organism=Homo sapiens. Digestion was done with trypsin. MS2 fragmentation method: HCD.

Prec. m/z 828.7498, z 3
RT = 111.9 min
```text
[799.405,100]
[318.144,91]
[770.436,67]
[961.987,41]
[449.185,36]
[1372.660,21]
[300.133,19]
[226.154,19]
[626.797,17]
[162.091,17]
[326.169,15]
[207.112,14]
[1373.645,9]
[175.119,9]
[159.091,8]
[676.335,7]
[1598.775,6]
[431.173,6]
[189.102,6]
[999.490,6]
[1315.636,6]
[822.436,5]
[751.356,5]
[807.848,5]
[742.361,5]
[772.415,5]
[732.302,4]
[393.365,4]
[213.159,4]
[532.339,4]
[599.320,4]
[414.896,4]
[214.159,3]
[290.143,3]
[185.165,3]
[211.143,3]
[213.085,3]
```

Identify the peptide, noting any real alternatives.
[+42.0106]-FQMIPLDPKGTSQNDPNWVVR (high, 99%)

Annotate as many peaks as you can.
159.091	immonium W
162.091	a1
175.119	y1
211.143	internal IP
213.085	internal DP
226.154	internal PK
300.133	b2-H2O
318.144	b2
326.169	internal PLD
431.173	b3-H2O
449.185	b3
742.361	y13-NH3^2
770.436	y6
772.415	b6
799.405	y14^2
961.987	y17^2
999.490	y8
1315.636	y11
1372.660	y12